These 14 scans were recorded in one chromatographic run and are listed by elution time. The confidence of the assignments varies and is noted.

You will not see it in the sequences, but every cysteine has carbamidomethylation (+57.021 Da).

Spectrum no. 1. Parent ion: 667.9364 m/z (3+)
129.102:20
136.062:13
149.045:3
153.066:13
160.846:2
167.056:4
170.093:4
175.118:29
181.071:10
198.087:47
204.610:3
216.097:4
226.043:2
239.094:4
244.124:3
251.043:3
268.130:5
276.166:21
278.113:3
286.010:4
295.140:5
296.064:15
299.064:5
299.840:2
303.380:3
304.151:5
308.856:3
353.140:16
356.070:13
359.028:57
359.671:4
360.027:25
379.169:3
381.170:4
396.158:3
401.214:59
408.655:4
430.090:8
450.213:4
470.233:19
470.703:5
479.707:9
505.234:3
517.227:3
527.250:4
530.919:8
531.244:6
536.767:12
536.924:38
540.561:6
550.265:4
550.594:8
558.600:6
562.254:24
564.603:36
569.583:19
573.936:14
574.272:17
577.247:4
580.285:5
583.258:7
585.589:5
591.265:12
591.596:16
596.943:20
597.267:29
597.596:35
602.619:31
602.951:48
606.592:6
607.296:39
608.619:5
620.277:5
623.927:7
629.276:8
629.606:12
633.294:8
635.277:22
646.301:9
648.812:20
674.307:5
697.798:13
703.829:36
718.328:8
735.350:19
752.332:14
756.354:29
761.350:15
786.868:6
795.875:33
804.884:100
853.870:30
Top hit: NT[+79.9663]PSQHSHSIQHS[+79.9663]PER
Probability correct: 0.99
Assigned peaks: 175.118 (y1); 401.214 (y3); 353.140 (y5++); 517.227 (y8++); 629.276 (y10++); 697.798 (y11++); 853.870 (y14++); 569.583 (y14+++); 296.064 (b2); 470.233 (y4-H3PO4); 607.296 (y5-H3PO4); 304.151 (y5-H3PO4++); 735.350 (y6-H3PO4); 408.655 (y6-NH3++); 536.767 (y9-H3PO4++); 577.247 (y9-NH3++); 580.285 (y10-H3PO4++); 648.812 (y11-H3PO4++); 756.354 (y13-H3PO4++); 804.884 (y14-H3PO4++); 198.087 (b2-H3PO4); 295.140 (b3-H3PO4); 479.707 (b9-H3PO4++); 635.277 (prec-H3PO4+++); 450.213 (PSQH internal)

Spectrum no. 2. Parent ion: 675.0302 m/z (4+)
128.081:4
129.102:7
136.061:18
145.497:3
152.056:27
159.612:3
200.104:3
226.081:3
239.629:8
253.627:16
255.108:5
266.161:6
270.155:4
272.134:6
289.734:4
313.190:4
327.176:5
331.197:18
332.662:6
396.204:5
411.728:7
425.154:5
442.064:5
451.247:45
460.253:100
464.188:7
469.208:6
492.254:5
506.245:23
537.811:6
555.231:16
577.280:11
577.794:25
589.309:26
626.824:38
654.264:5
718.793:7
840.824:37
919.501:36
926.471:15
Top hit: DRPHASGTDGDES[+79.9663]EEDPPEHKPSK
Probability correct: 0.85
Assigned peaks: 331.197 (y3); 411.728 (y7++); 919.501 (y8); 460.253 (y8++); 272.134 (b2); 506.245 (b4); 253.627 (b4++); 577.280 (b5); 332.662 (b6++); 469.208 (b9++); 555.231 (b11++); 129.102 (y1-H2O); 313.190 (y3-H2O); 451.247 (y8-H2O++); 255.108 (b2-NH3); 654.264 (b13-H3PO4++); 718.793 (b14-H3PO4++); 840.824 (b16-H3PO4++); 266.161 (HK internal); 492.254 (PEHK internal); 589.309 (PPEHK internal)

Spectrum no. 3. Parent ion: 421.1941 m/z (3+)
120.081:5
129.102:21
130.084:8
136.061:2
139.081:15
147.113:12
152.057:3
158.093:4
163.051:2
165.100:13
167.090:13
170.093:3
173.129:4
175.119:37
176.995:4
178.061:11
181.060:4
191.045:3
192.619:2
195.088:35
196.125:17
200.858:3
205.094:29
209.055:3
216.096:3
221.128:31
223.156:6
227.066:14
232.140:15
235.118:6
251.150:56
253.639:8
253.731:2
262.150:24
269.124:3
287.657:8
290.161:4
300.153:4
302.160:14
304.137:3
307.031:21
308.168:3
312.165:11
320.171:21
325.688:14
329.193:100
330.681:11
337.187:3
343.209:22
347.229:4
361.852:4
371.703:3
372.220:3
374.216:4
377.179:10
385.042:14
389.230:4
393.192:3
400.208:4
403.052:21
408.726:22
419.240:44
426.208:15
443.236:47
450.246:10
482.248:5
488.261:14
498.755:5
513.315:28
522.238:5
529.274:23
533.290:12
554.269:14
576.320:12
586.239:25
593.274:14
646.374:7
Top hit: HLSVS[+79.9663]SQNPGR
Probability correct: 0.50
Close rivals: HLS[+79.9663]VSSQNPGR (prob. 0.40); HLSVSS[+79.9663]QNPGR (prob. 0.05)
Assigned peaks (top candidate): 175.119 (y1); 232.140 (y2); 329.193 (y3); 165.100 (y3++); 443.236 (y4); 251.150 (b2); 158.093 (y1-NH3); 312.165 (y3-NH3); 426.208 (y4-NH3); 554.269 (y5-NH3); 320.171 (b3-H2O); 419.240 (b4-H2O); 586.239 (b5-H2O); 253.639 (b5-H3PO4++); 223.156 (a2); 216.096 (SQ internal); 269.124 (NPG internal)

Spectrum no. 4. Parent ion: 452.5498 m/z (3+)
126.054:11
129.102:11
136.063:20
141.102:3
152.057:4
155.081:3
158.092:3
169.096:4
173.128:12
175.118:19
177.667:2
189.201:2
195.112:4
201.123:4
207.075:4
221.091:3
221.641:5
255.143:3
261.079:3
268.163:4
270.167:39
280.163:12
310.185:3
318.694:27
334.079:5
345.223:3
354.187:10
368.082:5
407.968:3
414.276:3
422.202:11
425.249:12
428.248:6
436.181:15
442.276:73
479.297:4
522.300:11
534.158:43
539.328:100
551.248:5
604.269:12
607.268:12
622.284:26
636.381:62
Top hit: AES[+79.9663]PSPAPPPGLR
Probability correct: 0.70
Close rivals: AESPS[+79.9663]PAPPPGLR (prob. 0.30)
Assigned peaks (top candidate): 175.118 (y1); 345.223 (y3); 442.276 (y4); 221.641 (y4++); 539.328 (y5); 270.167 (y5++); 636.381 (y6); 318.694 (y6++); 368.082 (b3); 158.092 (y1-NH3); 425.249 (y4-NH3); 522.300 (y5-NH3); 534.158 (b5-H2O); 551.248 (b6-H3PO4); 622.284 (b7-H3PO4); 141.102 (PA-CO internal); 155.081 (PG internal); 169.096 (PA internal); 195.112 (PP internal); 268.163 (PGL internal)

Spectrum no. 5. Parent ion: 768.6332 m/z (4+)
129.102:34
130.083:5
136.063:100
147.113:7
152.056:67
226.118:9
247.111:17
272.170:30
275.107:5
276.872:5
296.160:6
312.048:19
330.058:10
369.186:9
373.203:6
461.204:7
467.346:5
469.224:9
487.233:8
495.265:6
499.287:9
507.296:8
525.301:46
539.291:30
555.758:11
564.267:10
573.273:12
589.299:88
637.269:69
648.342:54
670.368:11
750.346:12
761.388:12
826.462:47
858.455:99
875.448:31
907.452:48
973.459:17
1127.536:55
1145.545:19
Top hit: KQELANSSDATLPDRPLS[+79.9663]PPLTAPPTM[+15.9949]K
Probability correct: 0.90
Assigned peaks: 147.113 (y1); 589.299 (y5); 761.388 (y7); 907.452 (y16++); 499.287 (b4); 973.459 (b9); 487.233 (b9++); 1145.545 (b11); 573.273 (b11++); 129.102 (y1-H2O); 525.301 (y5-CH4SO); 858.455 (y16-H3PO4++); 875.448 (y16-CH4SO++); 1127.536 (b11-H2O); 564.267 (b11-H2O++); 296.160 (PPT internal); 369.186 (PDR internal)

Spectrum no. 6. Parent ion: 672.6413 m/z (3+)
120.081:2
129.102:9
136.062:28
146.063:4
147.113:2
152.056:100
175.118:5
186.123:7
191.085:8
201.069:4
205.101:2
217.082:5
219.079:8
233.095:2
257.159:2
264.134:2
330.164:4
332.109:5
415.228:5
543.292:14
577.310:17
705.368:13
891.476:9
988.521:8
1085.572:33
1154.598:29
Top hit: MSMTGAGKS[+79.9663]PPSVQSLAMR
Probability correct: 0.80
Close rivals: MSMT[+79.9663]GAGKSPPSVQSLAMR (prob. 0.05)
Assigned peaks (top candidate): 175.118 (y1); 577.310 (y5); 705.368 (y6); 891.476 (y8); 988.521 (y9); 1085.572 (y10); 543.292 (y10++); 219.079 (b2); 1154.598 (y11-H3PO4); 201.069 (b2-H2O); 332.109 (b3-H2O); 191.085 (a2); 186.123 (GK internal); 205.101 (MT-CO internal); 233.095 (MT internal); 257.159 (AGK internal)

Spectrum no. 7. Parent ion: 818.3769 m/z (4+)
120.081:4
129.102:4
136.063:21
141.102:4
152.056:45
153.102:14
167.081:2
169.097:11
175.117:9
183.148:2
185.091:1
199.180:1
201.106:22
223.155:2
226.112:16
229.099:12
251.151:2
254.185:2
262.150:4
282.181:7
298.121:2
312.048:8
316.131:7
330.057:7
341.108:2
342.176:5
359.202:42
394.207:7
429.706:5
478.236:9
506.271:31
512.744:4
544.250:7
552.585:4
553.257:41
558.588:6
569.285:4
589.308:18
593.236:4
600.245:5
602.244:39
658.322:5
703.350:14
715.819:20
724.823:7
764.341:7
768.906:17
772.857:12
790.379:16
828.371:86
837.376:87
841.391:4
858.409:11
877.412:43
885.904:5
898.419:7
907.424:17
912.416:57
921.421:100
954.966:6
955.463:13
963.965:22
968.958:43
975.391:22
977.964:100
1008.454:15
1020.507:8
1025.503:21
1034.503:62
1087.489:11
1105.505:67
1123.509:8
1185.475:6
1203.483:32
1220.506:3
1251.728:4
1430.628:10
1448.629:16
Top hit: ENDEDDVHQRPLPQPALLPMSSNT[+79.9663]FPSR
Probability correct: 0.98
Assigned peaks: 175.117 (y1); 262.150 (y2); 359.202 (y3); 506.271 (y4); 975.391 (y8); 1203.483 (y10); 602.244 (y10++); 1448.629 (b12); 724.823 (b12++); 837.376 (b14++); 558.588 (b14+++); 885.904 (b15++); 921.421 (b16++); 977.964 (b17++); 1034.503 (b18++); 342.176 (y3-NH3); 589.308 (y5-H3PO4); 703.350 (y6-H3PO4); 790.379 (y7-H3PO4); 877.412 (y8-H3PO4); 1008.454 (y9-H3PO4); 1105.505 (y10-H3PO4); 1185.475 (y10-H2O); 553.257 (y10-H3PO4++); 593.236 (y10-H2O++); 341.108 (b3-H2O); 1430.628 (b12-H2O); 715.819 (b12-H2O++); 764.341 (b13-H2O++); 828.371 (b14-H2O++); 912.416 (b16-H2O++); 968.958 (b17-H2O++); 1025.503 (b18-H2O++); 141.102 (PA-CO internal); 167.081 (PS-H2O internal); 169.097 (PA internal); 185.091 (PS internal); 201.106 (PM-CO internal); 229.099 (PM internal); 282.181 (PAL internal); 298.121 (PMS-H2O internal); 316.131 (PMS internal); 394.207 (PQPA internal); 120.081 (immonium F)

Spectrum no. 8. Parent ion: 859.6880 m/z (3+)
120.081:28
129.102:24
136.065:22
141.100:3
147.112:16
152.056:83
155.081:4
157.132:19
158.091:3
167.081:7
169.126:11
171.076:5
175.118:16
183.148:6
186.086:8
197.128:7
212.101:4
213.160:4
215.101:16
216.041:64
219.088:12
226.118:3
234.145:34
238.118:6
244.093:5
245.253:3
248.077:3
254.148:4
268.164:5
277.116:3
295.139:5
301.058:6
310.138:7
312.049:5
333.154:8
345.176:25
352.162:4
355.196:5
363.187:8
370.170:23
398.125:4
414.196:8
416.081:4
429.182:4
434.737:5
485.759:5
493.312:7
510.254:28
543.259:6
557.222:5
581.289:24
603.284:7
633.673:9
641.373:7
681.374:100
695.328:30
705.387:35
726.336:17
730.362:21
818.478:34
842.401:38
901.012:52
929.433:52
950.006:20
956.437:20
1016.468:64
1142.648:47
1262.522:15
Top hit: ALSTANENDGY[+79.9663]VDMSSFNAFESK
Probability correct: 0.40
Close rivals: ALS[+79.9663]TANENDGYVDMSSFNAFESK (prob. 0.35); ALST[+79.9663]ANENDGYVDMSSFNAFESK (prob. 0.15)
Assigned peaks (top candidate): 147.112 (y1); 234.145 (y2); 363.187 (y3); 510.254 (y4); 581.289 (y5); 695.328 (y6); 842.401 (y7); 929.433 (y8); 1016.468 (y9); 1262.522 (y11); 129.102 (y1-H2O); 345.176 (y3-H2O); 254.148 (b3-H2O); 355.196 (b4-H2O); 157.132 (a2); 333.154 (FNA internal); 416.081 (DGY[+79.9663] internal); 120.081 (immonium F); 216.041 (immonium Y(ph))

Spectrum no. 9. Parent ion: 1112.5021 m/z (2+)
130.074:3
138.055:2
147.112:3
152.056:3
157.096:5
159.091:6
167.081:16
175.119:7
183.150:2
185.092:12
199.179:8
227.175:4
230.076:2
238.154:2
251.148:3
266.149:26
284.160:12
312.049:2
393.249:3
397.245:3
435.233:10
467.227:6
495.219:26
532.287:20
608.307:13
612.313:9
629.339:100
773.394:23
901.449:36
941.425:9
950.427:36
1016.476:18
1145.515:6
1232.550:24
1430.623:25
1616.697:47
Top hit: LLPSVWS[+79.9663]ESEDGAGSPPPYR
Probability correct: 0.98
Assigned peaks: 175.119 (y1); 435.233 (y3); 532.287 (y4); 629.339 (y5); 773.394 (y7); 901.449 (y9); 1016.476 (y10); 1145.515 (y11); 1232.550 (y12); 227.175 (b2); 612.313 (y5-NH3); 1430.623 (y14-H3PO4); 1616.697 (y15-H3PO4); 950.427 (y18-H3PO4++); 393.249 (b4-H2O); 199.179 (a2); 157.096 (PS-CO internal); 167.081 (PS-H2O internal); 185.092 (PS internal); 266.149 (PSV-H2O internal); 284.160 (PSV internal); 397.245 (LPSV internal); 159.091 (immonium W)

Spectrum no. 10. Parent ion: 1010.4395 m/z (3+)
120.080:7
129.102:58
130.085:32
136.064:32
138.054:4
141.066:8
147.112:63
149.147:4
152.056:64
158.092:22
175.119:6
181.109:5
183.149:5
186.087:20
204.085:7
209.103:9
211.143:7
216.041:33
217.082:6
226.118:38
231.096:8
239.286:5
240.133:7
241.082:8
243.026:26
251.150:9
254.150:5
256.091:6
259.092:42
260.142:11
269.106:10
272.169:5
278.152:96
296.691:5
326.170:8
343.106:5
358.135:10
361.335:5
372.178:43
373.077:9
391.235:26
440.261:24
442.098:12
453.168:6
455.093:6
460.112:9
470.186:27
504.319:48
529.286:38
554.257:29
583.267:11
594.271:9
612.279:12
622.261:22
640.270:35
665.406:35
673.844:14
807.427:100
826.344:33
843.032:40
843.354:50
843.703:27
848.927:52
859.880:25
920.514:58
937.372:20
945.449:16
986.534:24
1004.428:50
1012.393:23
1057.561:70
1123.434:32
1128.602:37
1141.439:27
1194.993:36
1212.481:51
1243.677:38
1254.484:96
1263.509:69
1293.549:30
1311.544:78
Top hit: EELMHGEEADAVY[+79.9663]ESMAHLSTDLLMK
Probability correct: 0.70
Close rivals: EELMHGEEADAVYES[+79.9663]MAHLSTDLLMK (prob. 0.25)
Assigned peaks (top candidate): 147.112 (y1); 278.152 (y2); 391.235 (y3); 504.319 (y4); 807.427 (y7); 920.514 (y8); 1057.561 (y9); 529.286 (y9++); 1128.602 (y10); 673.844 (y12++); 859.880 (y14++); 259.092 (b2); 372.178 (b3); 640.270 (b5); 826.344 (b7); 1141.439 (b10); 1212.481 (b11); 1311.544 (b12); 1263.509 (b22++); 129.102 (y1-H2O); 130.085 (y1-NH3); 260.142 (y2-H2O); 241.082 (b2-H2O); 622.261 (b5-H2O); 937.372 (b8-H2O); 1123.434 (b10-H2O); 1293.549 (b12-H2O); 1254.484 (b22-H2O++); 231.096 (a2); 612.279 (a5); 1004.428 (prec-H2O+++); 181.109 (AH-CO internal); 209.103 (AH internal); 217.082 (ES internal); 251.150 (HL internal); 269.106 (MH internal); 343.106 (VY[+79.9663] internal); 373.077 (Y[+79.9663]E internal); 442.098 (Y[+79.9663]ES-H2O internal); 453.168 (HGEE internal); 460.112 (Y[+79.9663]ES internal); 216.041 (immonium Y(ph))

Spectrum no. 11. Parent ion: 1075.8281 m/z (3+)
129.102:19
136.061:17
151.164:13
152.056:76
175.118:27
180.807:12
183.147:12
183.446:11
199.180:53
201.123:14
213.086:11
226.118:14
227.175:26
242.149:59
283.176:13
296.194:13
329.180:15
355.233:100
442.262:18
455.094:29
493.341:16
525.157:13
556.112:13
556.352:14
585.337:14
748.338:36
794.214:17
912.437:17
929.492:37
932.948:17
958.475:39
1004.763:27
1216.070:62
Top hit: LLQIS[+79.9663]PSSGTTVTS[+79.9663]VVGFSCDGMRPEAIR
Probability correct: 0.10
Close rivals: LLQIS[+79.9663]PSS[+79.9663]GTTVTSVVGFSCDGMRPEAIR (prob. 0.10); LLQIS[+79.9663]PS[+79.9663]SGTTVTSVVGFSCDGMRPEAIR (prob. 0.10); LLQIS[+79.9663]PSSGTT[+79.9663]VTSVVGFSCDGMRPEAIR (prob. 0.05)
Assigned peaks (top candidate): 175.118 (y1); 585.337 (y5); 929.492 (y8); 748.338 (y13++); 227.175 (b2); 355.233 (b3); 199.180 (a2)

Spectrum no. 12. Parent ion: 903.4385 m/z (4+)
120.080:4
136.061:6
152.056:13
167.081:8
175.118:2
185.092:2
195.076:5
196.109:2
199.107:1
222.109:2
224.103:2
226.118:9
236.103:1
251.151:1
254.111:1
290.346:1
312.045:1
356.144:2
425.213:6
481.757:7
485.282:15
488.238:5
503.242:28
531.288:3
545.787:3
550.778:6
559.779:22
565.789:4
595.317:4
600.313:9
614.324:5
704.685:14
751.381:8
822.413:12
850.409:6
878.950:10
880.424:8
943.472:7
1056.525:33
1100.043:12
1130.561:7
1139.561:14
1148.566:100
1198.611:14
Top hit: SS[+79.9663]PPEQIFHLVPSPEELANSLQHLEHEPVNR
Probability correct: 0.80
Close rivals: S[+79.9663]SPPEQIFHLVPSPEELANSLQHLEHEPVNR (prob. 0.20)
Assigned peaks (top candidate): 175.118 (y1); 485.282 (y4); 614.324 (y5); 751.381 (y6); 880.424 (y7); 1130.561 (y9); 565.789 (y9++); 822.413 (y14++); 878.950 (y15++); 943.472 (y16++); 1056.525 (y18++); 704.685 (y18+++); 1100.043 (y19++); 1148.566 (y20++); 1139.561 (y20-H2O++); 254.111 (b3-H3PO4); 503.242 (b9-H3PO4++); 559.779 (b10-H3PO4++); 167.081 (PS-H2O internal); 185.092 (PS internal); 251.151 (HL internal); 356.144 (PEE internal); 120.080 (immonium F)

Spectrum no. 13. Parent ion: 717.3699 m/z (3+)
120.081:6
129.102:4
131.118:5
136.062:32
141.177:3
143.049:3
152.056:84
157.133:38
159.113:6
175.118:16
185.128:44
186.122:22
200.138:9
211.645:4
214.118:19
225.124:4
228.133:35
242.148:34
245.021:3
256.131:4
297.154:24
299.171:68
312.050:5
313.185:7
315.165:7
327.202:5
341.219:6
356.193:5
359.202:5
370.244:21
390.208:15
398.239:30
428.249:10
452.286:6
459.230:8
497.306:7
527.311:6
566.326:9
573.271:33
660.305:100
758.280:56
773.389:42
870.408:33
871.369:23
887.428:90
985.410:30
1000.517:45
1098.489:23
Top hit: ALNVVQSVLQINLSNS[+79.9663]TNR
Probability correct: 0.98
Assigned peaks: 175.118 (y1); 390.208 (y3); 758.280 (y6); 871.369 (y7); 985.410 (y8); 1098.489 (y9); 185.128 (b2); 299.171 (b3); 398.239 (b4); 497.306 (b5); 459.230 (y4-H3PO4); 573.271 (y5-H3PO4); 660.305 (y6-H3PO4); 773.389 (y7-H3PO4); 887.428 (y8-H3PO4); 1000.517 (y9-H3PO4); 157.133 (a2); 370.244 (a4); 186.122 (NV-CO internal); 200.138 (LN-CO internal); 214.118 (NV internal); 228.133 (LN internal); 242.148 (LQ internal); 297.154 (VQS-H2O internal); 313.185 (NVV internal); 315.165 (VQS internal); 327.202 (LNV internal); 341.219 (VLQ internal); 356.193 (QIN internal); 428.249 (QSVL internal)

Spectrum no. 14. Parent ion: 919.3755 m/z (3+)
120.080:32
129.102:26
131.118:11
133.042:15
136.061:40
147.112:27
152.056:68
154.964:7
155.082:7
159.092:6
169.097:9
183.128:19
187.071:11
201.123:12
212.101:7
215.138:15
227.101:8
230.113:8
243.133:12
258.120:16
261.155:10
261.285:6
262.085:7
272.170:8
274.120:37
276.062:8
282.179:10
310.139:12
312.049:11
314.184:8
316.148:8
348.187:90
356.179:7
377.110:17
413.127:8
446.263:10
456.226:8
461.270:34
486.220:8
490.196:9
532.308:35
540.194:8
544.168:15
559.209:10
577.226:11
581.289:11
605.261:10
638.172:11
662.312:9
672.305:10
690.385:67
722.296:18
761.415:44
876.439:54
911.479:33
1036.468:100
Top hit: LCTDSLPET[+79.9663]DDS[+79.9663]LLCDAGTAISGGK
Probability correct: 0.70
Close rivals: LCTDS[+79.9663]LPETDDS[+79.9663]LLCDAGTAISGGK (prob. 0.20)
Assigned peaks (top candidate): 147.112 (y1); 261.155 (y3); 348.187 (y4); 461.270 (y5); 532.308 (y6); 761.415 (y9); 876.439 (y10); 1036.468 (y11); 274.120 (b2); 490.196 (b4); 577.226 (b5); 129.102 (y1-H2O); 672.305 (b6-H2O); 187.071 (DA internal); 201.123 (SL internal); 212.101 (AGT-H2O internal); 227.101 (PE internal); 230.113 (AGT internal); 262.085 (CT internal); 276.062 (CD internal); 316.148 (DSL internal); 377.110 (CTD internal); 638.172 (PET[+79.9663]DD internal); 133.042 (immonium C(cam))

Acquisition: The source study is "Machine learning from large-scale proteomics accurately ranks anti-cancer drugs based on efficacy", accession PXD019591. Taxon: Homo sapiens. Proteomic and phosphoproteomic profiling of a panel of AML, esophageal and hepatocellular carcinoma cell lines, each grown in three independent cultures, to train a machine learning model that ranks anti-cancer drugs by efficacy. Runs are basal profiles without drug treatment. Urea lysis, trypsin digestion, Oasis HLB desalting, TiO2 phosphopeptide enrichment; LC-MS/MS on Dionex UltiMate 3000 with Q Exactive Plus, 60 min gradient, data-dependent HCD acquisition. Conditions of this sample: material: cancer cell line. The protease here was trypsin. What were the spectra measured on? Q Exactive Plus.